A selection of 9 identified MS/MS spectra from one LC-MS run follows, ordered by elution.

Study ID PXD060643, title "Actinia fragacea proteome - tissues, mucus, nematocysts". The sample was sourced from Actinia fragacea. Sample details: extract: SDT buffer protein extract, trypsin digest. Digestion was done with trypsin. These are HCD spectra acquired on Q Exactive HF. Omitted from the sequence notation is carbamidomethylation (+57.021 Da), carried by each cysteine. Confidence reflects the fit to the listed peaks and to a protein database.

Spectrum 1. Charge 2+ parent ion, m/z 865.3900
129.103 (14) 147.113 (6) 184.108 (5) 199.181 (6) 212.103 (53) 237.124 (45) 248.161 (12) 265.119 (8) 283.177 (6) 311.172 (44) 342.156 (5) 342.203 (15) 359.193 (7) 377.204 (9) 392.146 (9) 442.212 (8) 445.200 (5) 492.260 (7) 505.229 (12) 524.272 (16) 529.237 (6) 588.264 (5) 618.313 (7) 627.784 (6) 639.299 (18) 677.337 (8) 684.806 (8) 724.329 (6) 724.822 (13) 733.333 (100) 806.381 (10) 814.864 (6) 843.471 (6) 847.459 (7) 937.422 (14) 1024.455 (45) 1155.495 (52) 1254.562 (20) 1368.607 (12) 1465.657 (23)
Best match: TYPNVMSMENAGCKK (confident)
Precursor error: +1.2 ppm | Explained intensity: 77% | Bond coverage: 11 of 14
Labelled peaks:
129.103 (14)[y1-H2O+] 147.113 (6)[y1+] 184.108 (5)[int PN-CO] 199.181 (6)[none] 212.103 (53)[int PN] 237.124 (45)[a2+] 248.161 (12)[none] 265.119 (8)[b2+] 283.177 (6)[none] 311.172 (44)[int PNV] 342.156 (5)[none] 342.203 (15)[none] 359.193 (7)[none] 377.204 (9)[none] 392.146 (9)[none] 442.212 (8)[int PNVM] 445.200 (5)[none] 492.260 (7)[y4+] 505.229 (12)[none] 524.272 (16)[none] 529.237 (6)[none] 588.264 (5)[none] 618.313 (7)[none] 627.784 (6)[y11++] 639.299 (18)[none] 677.337 (8)[y6+] 684.806 (8)[y12++] 724.329 (6)[y13-H2O++] 724.822 (13)[y13-NH3++] 733.333 (100)[y13++] 806.381 (10)[y7+] 814.864 (6)[y14++] 843.471 (6)[none] 847.459 (7)[none] 937.422 (14)[y8+] 1024.455 (45)[y9+] 1155.495 (52)[y10+] 1254.562 (20)[y11+] 1368.607 (12)[y12+] 1465.657 (23)[y13+]

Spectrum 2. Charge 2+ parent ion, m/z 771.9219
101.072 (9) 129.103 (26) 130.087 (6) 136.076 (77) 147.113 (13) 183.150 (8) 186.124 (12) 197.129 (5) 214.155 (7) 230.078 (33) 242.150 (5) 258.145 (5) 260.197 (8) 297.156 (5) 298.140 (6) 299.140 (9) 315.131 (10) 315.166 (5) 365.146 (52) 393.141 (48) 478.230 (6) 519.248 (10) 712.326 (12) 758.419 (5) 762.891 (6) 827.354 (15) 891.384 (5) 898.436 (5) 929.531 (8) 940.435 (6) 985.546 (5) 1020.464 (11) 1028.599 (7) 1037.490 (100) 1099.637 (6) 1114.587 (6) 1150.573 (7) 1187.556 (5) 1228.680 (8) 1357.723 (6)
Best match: GKEEAVENEIAILK (confident)
Precursor error: -0.5 ppm | Explained intensity: 20% | Bond coverage: 7 of 13
Labelled peaks:
101.072 (9)[none] 129.103 (26)[y1-H2O+] 130.087 (6)[y1-NH3+] 136.076 (77)[none] 147.113 (13)[y1+] 183.150 (8)[none] 186.124 (12)[b2+] 197.129 (5)[none] 214.155 (7)[none] 230.078 (33)[none] 242.150 (5)[none] 258.145 (5)[none] 260.197 (8)[y2+] 297.156 (5)[b3-H2O+] 298.140 (6)[b3-NH3+] 299.140 (9)[none] 315.131 (10)[none] 315.166 (5)[b3+] 365.146 (52)[none] 393.141 (48)[none] 478.230 (6)[none] 519.248 (10)[none] 712.326 (12)[none] 758.419 (5)[none] 762.891 (6)[none] 827.354 (15)[none] 891.384 (5)[none] 898.436 (5)[none] 929.531 (8)[y8+] 940.435 (6)[none] 985.546 (5)[none] 1020.464 (11)[none] 1028.599 (7)[y9+] 1037.490 (100)[none] 1099.637 (6)[y10+] 1114.587 (6)[none] 1150.573 (7)[none] 1187.556 (5)[none] 1228.680 (8)[y11+] 1357.723 (6)[y12+]
Probable co-eluting peptide: DGGYIPIDSSNNYK/2 at m/z 771.86, with b3+ 230.078, b4+ 393.141, y6+ 712.326, y7+ 827.354, y8+ 940.435, y9+ 1037.490, y10+ 1150.573

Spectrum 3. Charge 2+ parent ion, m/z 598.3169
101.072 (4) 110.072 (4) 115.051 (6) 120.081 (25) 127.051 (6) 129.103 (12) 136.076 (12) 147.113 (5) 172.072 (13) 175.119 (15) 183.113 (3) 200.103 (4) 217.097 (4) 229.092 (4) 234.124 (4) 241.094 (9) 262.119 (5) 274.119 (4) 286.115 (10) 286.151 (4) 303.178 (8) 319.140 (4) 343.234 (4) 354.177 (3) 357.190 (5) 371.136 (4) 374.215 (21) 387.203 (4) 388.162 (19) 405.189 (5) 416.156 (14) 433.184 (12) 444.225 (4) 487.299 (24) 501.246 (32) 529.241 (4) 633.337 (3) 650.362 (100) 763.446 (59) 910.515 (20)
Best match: GGGNFIYLAQR (confident)
Precursor error: +3.9 ppm | Explained intensity: 77% | Bond coverage: 9 of 10
Labelled peaks:
101.072 (4)[immonium Q] 110.072 (4)[none] 115.051 (6)[b2+] 120.081 (25)[immonium F] 127.051 (6)[none] 129.103 (12)[none] 136.076 (12)[immonium Y] 147.113 (5)[none] 172.072 (13)[b3+] 175.119 (15)[y1+] 183.113 (3)[none] 200.103 (4)[int AQ] 217.097 (4)[none] 229.092 (4)[int GGN] 234.124 (4)[int NF-CO] 241.094 (9)[none] 262.119 (5)[int NF] 274.119 (4)[none] 286.115 (10)[b4+] 286.151 (4)[y2-NH3+] 303.178 (8)[y2+] 319.140 (4)[int GNF] 343.234 (4)[none] 354.177 (3)[none] 357.190 (5)[y3-NH3+] 371.136 (4)[none] 374.215 (21)[y3+] 387.203 (4)[none] 388.162 (19)[none] 405.189 (5)[a5+] 416.156 (14)[b5-NH3+] 433.184 (12)[b5+] 444.225 (4)[none] 487.299 (24)[y4+] 501.246 (32)[none] 529.241 (4)[b6-NH3+] 633.337 (3)[y5-NH3+] 650.362 (100)[y5+] 763.446 (59)[y6+] 910.515 (20)[y7+]

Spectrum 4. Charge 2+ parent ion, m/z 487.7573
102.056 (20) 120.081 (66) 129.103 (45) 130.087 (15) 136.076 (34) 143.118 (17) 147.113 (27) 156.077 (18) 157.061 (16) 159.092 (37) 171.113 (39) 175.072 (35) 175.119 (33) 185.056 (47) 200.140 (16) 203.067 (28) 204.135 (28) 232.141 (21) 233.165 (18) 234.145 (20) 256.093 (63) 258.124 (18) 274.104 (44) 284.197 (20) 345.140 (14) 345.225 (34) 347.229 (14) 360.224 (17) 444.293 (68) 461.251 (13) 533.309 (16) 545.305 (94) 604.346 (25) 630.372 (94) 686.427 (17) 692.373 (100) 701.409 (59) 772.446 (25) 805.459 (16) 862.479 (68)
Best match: DSAAWVIGR (confident)
Precursor error: +2.0 ppm | Explained intensity: 48% | Bond coverage: 7 of 8
Labelled peaks:
102.056 (20)[none] 120.081 (66)[none] 129.103 (45)[none] 130.087 (15)[none] 136.076 (34)[none] 143.118 (17)[int IG-CO] 147.113 (27)[none] 156.077 (18)[none] 157.061 (16)[none] 159.092 (37)[immonium W] 171.113 (39)[int IG] 175.072 (35)[a2+] 175.119 (33)[y1+] 185.056 (47)[b2-H2O+] 200.140 (16)[none] 203.067 (28)[b2+] 204.135 (28)[none] 232.141 (21)[y2+] 233.165 (18)[none] 234.145 (20)[none] 256.093 (63)[b3-H2O+] 258.124 (18)[int AW] 274.104 (44)[b3+] 284.197 (20)[none] 345.140 (14)[b4+] 345.225 (34)[y3+] 347.229 (14)[none] 360.224 (17)[none] 444.293 (68)[y4+] 461.251 (13)[none] 533.309 (16)[none] 545.305 (94)[none] 604.346 (25)[none] 630.372 (94)[y5+] 686.427 (17)[none] 692.373 (100)[none] 701.409 (59)[y6+] 772.446 (25)[y7+] 805.459 (16)[none] 862.479 (68)[none]

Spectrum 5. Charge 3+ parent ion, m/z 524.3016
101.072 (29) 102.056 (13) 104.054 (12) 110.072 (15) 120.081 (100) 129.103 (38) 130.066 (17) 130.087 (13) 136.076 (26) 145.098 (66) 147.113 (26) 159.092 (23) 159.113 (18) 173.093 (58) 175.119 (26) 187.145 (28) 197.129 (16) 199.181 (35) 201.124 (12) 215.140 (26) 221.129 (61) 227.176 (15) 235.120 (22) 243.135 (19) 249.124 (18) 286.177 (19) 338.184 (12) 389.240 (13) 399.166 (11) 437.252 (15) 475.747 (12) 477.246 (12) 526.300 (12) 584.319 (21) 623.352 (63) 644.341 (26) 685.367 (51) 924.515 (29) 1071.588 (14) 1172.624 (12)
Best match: TAIITFSTLPHLEK (confident)
Precursor error: +4.0 ppm | Explained intensity: 71% | Bond coverage: 9 of 13
Labelled peaks:
101.072 (29)[none] 102.056 (13)[immonium E] 104.054 (12)[none] 110.072 (15)[immonium H] 120.081 (100)[immonium F] 129.103 (38)[y1-H2O+] 130.066 (17)[none] 130.087 (13)[y1-NH3+] 136.076 (26)[none] 145.098 (66)[a2+] 147.113 (26)[y1+] 159.092 (23)[none] 159.113 (18)[none] 173.093 (58)[b2+] 175.119 (26)[none] 187.145 (28)[int IT-CO] 197.129 (16)[int IT-H2O] 199.181 (35)[int II-CO] 201.124 (12)[none] 215.140 (26)[int IT] 221.129 (61)[int TF-CO] 227.176 (15)[int II] 235.120 (22)[int PH] 243.135 (19)[int LE] 249.124 (18)[int TF] 286.177 (19)[b3+] 338.184 (12)[none] 389.240 (13)[y3+] 399.166 (11)[none] 437.252 (15)[none] 475.747 (12)[none] 477.246 (12)[int PHLE] 526.300 (12)[y4+] 584.319 (21)[none] 623.352 (63)[y5+] 644.341 (26)[none] 685.367 (51)[none] 924.515 (29)[y8+] 1071.588 (14)[y9+] 1172.624 (12)[y10+]

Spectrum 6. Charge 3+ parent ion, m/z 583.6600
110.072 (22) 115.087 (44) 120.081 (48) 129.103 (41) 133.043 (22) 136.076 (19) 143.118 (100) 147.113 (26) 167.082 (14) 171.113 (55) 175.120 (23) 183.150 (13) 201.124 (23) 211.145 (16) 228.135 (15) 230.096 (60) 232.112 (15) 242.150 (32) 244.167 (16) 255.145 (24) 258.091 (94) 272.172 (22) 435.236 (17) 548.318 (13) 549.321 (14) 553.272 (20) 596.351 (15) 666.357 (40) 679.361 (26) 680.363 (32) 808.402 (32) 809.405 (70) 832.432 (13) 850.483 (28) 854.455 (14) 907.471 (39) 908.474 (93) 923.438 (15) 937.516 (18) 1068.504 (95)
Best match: GIAVSGVDLSPFAYKPK (probable)
Precursor error: +4.2 ppm | Explained intensity: 29% | Bond coverage: 6 of 16
Labelled peaks:
110.072 (22)[none] 115.087 (44)[none] 120.081 (48)[immonium F] 129.103 (41)[y1-H2O+] 133.043 (22)[none] 136.076 (19)[immonium Y] 143.118 (100)[a2+] 147.113 (26)[y1+] 167.082 (14)[none] 171.113 (55)[b2+] 175.120 (23)[none] 183.150 (13)[none] 201.124 (23)[none] 211.145 (16)[none] 228.135 (15)[none] 230.096 (60)[none] 232.112 (15)[none] 242.150 (32)[b3+] 244.167 (16)[y2+] 255.145 (24)[none] 258.091 (94)[none] 272.172 (22)[none] 435.236 (17)[none] 548.318 (13)[none] 549.321 (14)[none] 553.272 (20)[none] 596.351 (15)[none] 666.357 (40)[none] 679.361 (26)[none] 680.363 (32)[none] 808.402 (32)[none] 809.405 (70)[none] 832.432 (13)[none] 850.483 (28)[y7+] 854.455 (14)[none] 907.471 (39)[none] 908.474 (93)[none] 923.438 (15)[none] 937.516 (18)[y8+] 1068.504 (95)[none]

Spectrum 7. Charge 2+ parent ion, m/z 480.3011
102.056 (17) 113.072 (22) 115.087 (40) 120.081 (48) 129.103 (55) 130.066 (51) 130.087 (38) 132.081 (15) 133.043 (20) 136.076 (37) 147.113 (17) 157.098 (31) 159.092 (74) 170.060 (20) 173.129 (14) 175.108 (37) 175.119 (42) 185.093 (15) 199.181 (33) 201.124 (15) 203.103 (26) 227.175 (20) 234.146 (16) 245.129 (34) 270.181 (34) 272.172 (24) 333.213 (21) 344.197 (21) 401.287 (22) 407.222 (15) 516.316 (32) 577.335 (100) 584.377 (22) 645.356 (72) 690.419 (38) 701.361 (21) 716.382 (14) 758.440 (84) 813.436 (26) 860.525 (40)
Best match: VGILPFVSK (confident)
Precursor error: +2.6 ppm | Explained intensity: 35% | Bond coverage: 7 of 8
Labelled peaks:
102.056 (17)[none] 113.072 (22)[none] 115.087 (40)[none] 120.081 (48)[immonium F] 129.103 (55)[a2+] 130.066 (51)[none] 130.087 (38)[y1-NH3+] 132.081 (15)[none] 133.043 (20)[none] 136.076 (37)[none] 147.113 (17)[y1+] 157.098 (31)[b2+] 159.092 (74)[none] 170.060 (20)[none] 173.129 (14)[none] 175.108 (37)[none] 175.119 (42)[none] 185.093 (15)[none] 199.181 (33)[none] 201.124 (15)[none] 203.103 (26)[none] 227.175 (20)[none] 234.146 (16)[y2+] 245.129 (34)[none] 270.181 (34)[b3+] 272.172 (24)[none] 333.213 (21)[y3+] 344.197 (21)[int PFV] 401.287 (22)[none] 407.222 (15)[none] 516.316 (32)[none] 577.335 (100)[y5+] 584.377 (22)[none] 645.356 (72)[none] 690.419 (38)[y6+] 701.361 (21)[none] 716.382 (14)[none] 758.440 (84)[none] 813.436 (26)[none] 860.525 (40)[y8+]

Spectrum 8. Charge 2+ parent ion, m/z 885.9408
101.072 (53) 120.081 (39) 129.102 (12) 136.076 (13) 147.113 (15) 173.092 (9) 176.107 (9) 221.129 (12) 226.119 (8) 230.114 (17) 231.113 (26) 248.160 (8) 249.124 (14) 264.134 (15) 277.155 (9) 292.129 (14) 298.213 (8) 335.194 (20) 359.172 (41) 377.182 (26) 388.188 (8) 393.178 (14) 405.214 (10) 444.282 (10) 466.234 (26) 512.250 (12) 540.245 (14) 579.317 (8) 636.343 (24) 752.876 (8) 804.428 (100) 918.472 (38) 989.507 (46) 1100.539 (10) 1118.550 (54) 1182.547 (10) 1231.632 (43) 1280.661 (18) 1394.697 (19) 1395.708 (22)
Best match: FTQYLEANPAGLMSTK (confident)
Precursor error: +0.7 ppm | Explained intensity: 92% | Bond coverage: 13 of 15
Labelled peaks:
101.072 (53)[immonium Q] 120.081 (39)[immonium F] 129.102 (12)[y1-H2O+] 136.076 (13)[immonium Y] 147.113 (15)[y1+] 173.092 (9)[none] 176.107 (9)[none] 221.129 (12)[a2+] 226.119 (8)[int PAG] 230.114 (17)[int TQ] 231.113 (26)[b2-H2O+] 248.160 (8)[y2+] 249.124 (14)[b2+] 264.134 (15)[int QY-CO] 277.155 (9)[int YL] 292.129 (14)[int QY] 298.213 (8)[none] 335.194 (20)[y3+] 359.172 (41)[b3-H2O+] 377.182 (26)[b3+] 388.188 (8)[none] 393.178 (14)[int TQY] 405.214 (10)[int QYL] 444.282 (10)[none] 466.234 (26)[y4+] 512.250 (12)[a4+] 540.245 (14)[b4+] 579.317 (8)[y5+] 636.343 (24)[y6+] 752.876 (8)[y14-H2O++] 804.428 (100)[y8+] 918.472 (38)[y9+] 989.507 (46)[y10+] 1100.539 (10)[y11-H2O+] 1118.550 (54)[y11+] 1182.547 (10)[none] 1231.632 (43)[y12+] 1280.661 (18)[none] 1394.697 (19)[y13+] 1395.708 (22)[y13+ M+1]

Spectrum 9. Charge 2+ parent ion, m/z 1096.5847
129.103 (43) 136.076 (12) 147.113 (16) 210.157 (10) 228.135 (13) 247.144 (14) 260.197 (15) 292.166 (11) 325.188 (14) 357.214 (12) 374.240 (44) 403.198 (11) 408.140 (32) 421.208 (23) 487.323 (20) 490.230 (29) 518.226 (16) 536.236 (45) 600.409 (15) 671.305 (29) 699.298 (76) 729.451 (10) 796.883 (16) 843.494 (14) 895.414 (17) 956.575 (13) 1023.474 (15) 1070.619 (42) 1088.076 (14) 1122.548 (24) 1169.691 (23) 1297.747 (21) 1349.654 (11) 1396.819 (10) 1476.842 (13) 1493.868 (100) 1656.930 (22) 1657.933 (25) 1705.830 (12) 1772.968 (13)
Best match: KYEDYPVQVNLNELLNIK (confident)
Precursor error: +1.1 ppm | Explained intensity: 92% | Bond coverage: 16 of 17
Labelled peaks:
129.103 (43)[y1-H2O+] 136.076 (12)[immonium Y] 147.113 (16)[y1+] 210.157 (10)[none] 228.135 (13)[int VQ] 247.144 (14)[none] 260.197 (15)[y2+] 292.166 (11)[b2+] 325.188 (14)[int PVQ] 357.214 (12)[y3-NH3+] 374.240 (44)[y3+] 403.198 (11)[b3-H2O+] 408.140 (32)[int YED] 421.208 (23)[b3+] 487.323 (20)[y4+] 490.230 (29)[none] 518.226 (16)[b4-H2O+] 536.236 (45)[b4+] 600.409 (15)[y5+] 671.305 (29)[a5+] 699.298 (76)[b5+] 729.451 (10)[y6+] 796.883 (16)[b13++] 843.494 (14)[y7+] 895.414 (17)[b7+] 956.575 (13)[y8+] 1023.474 (15)[b8+] 1070.619 (42)[y9+] 1088.076 (14)[p-NH3++] 1122.548 (24)[b9+] 1169.691 (23)[y10+] 1297.747 (21)[y11+] 1349.654 (11)[none] 1396.819 (10)[y12+] 1476.842 (13)[y13-NH3+] 1493.868 (100)[y13+] 1656.930 (22)[y14+] 1657.933 (25)[y14+ M+1] 1705.830 (12)[b14+] 1772.968 (13)[none]